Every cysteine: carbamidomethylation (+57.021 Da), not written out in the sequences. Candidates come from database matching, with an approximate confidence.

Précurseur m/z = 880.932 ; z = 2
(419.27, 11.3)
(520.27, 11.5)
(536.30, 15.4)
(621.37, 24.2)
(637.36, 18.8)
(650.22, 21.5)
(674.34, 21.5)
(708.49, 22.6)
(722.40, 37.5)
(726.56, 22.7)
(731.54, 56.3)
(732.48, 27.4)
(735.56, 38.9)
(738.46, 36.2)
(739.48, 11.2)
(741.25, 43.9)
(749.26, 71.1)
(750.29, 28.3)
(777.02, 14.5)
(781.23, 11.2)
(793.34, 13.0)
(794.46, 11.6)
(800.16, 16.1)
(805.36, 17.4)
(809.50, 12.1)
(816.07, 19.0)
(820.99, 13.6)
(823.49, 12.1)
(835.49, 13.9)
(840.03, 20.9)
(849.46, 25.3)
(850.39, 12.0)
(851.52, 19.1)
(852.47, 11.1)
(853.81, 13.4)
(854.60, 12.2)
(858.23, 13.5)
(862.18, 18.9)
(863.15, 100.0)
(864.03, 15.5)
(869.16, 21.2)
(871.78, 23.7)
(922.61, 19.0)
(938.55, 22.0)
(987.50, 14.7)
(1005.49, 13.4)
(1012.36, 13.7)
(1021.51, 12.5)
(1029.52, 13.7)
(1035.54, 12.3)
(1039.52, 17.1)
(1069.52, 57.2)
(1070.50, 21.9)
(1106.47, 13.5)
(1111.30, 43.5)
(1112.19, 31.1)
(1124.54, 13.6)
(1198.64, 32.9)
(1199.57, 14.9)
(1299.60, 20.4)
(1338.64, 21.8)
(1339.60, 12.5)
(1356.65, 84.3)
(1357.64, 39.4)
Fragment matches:
y4	536.30
y5 +T	637.36
y6 +T	738.46
y7 +L	851.52
y8 +S	938.55
y9 +M	1069.52
y10 +E	1198.64
y11 +T	1299.60
y12 +G	1356.65
y13 2+ +I	735.56
b8	823.49
b11 +SLT	1124.54
y12-H2O	1338.64
b7-H2O	674.34
b8-H2O	805.36
b10-H2O	1005.49
b11-H2O	1106.47
y6 isotope	739.48
y9 isotope	1070.50
y10 isotope	1199.57
y12-H2O isotope	1339.60
y12 isotope	1357.64
Possible peptides:
* GSFIGTEMSLTTTLM[Oxidation]R, 0.65
* GSFIGTEM[Oxidation]SLTTTLMR, 0.35
Positional isomers that this scan does not fully resolve.
Source protein: DUF3598 domain-containing protein (KP509_28G025800, A0A8T2RCP2)
Protein positions: 286-301
Observed mass: 1759.849 Da

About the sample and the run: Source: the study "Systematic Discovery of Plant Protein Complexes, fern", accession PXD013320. Sample from Ceratopteris richardii. Enzymatic digestion was performed using trypsin. MS/MS acquired on Orbitrap Fusion. Fragments were measured at unit resolution, so match them within 0.5 m/z.